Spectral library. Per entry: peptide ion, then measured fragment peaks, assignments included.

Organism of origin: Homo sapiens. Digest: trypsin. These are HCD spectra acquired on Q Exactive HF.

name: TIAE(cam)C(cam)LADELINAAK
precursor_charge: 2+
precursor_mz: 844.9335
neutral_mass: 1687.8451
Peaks
#1 187.144 | 100 = a2
#2 944.504 | 67 = y9
#3 1217.618 | 58 = y11
#4 403.230 | 46 = y4
#5 215.139 | 44 = b2
#6 258.108 | 42 = int(AE(cam))
#7 873.468 | 37 = y8
#8 1057.588 | 36 = y10
#9 159.076 | 31
#10 230.113 | 30 = int(AE(cam)-CO)
#11 1474.717 | 25 = y13
#12 286.176 | 22 = b3
#13 516.315 | 22 = y5
#14 758.438 | 17 = y7
#15 418.140 | 15 = int(AE(cam)C(cam))
#16 629.397 | 15 = y6
#17 289.187 | 11 = y3
#18 472.242 | 11 = b4
#19 1403.674 | 10 = y12
#20 429.198 | 10 = int(LADE)
#21 147.113 | 10 = y1
#22 218.150 | 9 = y2
#23 327.129 | 9
#24 1476.700 | 9
#25 129.102 | 9 = y1-H2O
#26 1328.657 | 8
#27 460.186 | 8 = int(E(cam)C(cam)L)
#28 727.359 | 8
#29 1201.595 | 7
#30 274.122 | 7 = int(C(cam)L)
#31 246.127 | 7 = int(C(cam)L-CO)
#32 155.081 | 7
#33 589.230 | 6
#34 702.314 | 6
#35 1200.579 | 6
#36 542.281 | 6
#37 358.160 | 6 = int(DEL)
#38 614.268 | 6
#39 656.328 | 6
#40 385.154 | 6
#41 386.203 | 6 = y4-NH3
#42 531.224 | 5 = int(IAE(cam)C(cam))
#43 798.393 | 5
#44 959.417 | 5
#45 345.159 | 5 = int(C(cam)LA)
#46 371.192 | 5 = int(IAE(cam))
#47 347.101 | 5 = int(E(cam)C(cam))
#48 440.215 | 5
#49 693.841 | 5 = y12-H2O++ isotope
#50 268.165 | 5 = b3-H2O
#51 186.088 | 5 = int(NA)
#52 120.081 | 5
#53 272.070 | 4
#54 357.159 | 4
#55 685.303 | 4
#56 456.191 | 4
#57 143.118 | 4
#58 444.245 | 4 = a4
#59 130.086 | 4 = y1-NH3
#60 142.123 | 4
#61 740.434 | 4 = y7-H2O
#62 693.335 | 4 = y12-H2O++
#63 984.438 | 4
#64 245.076 | 4 = int(DE)
END
Certainty: very likely

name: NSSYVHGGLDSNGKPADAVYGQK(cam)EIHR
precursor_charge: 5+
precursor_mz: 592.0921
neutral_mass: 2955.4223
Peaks
#1 770.897 | 100 = y13++
#2 1087.567 | 64 = y8
#3 924.501 | 58 = y7
#4 544.288 | 48 = y8++
#5 355.161 | 35 = int(PADA)
#6 948.479 | 35
#7 560.289 | 29
#8 554.305 | 25 = y4
#9 284.123 | 24 = int(PAD)
#10 739.425 | 23 = y5
#11 606.855 | 21
#12 462.754 | 21 = y7++
#13 514.267 | 19 = y13+++
#14 454.231 | 17 = int(PADAV)
#15 312.178 | 15 = y2
#16 722.374 | 15 = y12++
#17 283.140 | 15
#18 425.261 | 14 = y3
#19 602.555 | 14
#20 686.852 | 14 = y11++
#21 602.303 | 13
#22 726.279 | 13
#23 480.221 | 12
#24 594.323 | 12 = y9++ isotope
#25 1186.639 | 12 = y9
#26 780.387 | 12
#27 606.356 | 12
#28 629.338 | 12 = y10++
#29 867.482 | 12 = y6
#30 495.257 | 11
#31 355.070 | 11
#32 593.823 | 10 = y9++
#33 757.049 | 10 = y21+++
#34 839.377 | 10
#35 762.384 | 10 = y13-NH3++
#36 742.359 | 9
#37 643.331 | 9 = y17+++ isotope
#38 565.332 | 9
#39 802.741 | 9 = y22+++
#40 665.368 | 9
#41 829.381 | 9
#42 667.834 | 9
#43 916.416 | 9
#44 225.051 | 8
#45 681.677 | 8
#46 689.843 | 8
#47 907.463 | 8
#48 223.106 | 8 = int(SY-CO)
#49 426.232 | 8
#50 711.604 | 7
#51 565.076 | 7
#52 711.850 | 7
#53 320.124 | 7
#54 540.273 | 7
#55 251.103 | 7 = int(SY)
#56 954.393 | 7
#57 866.416 | 7
#58 802.394 | 7
#59 474.741 | 7
#60 627.328 | 7
#61 851.422 | 7
#62 668.092 | 7
#63 370.171 | 6
#64 642.995 | 6 = y17+++
END
Certainty: very likely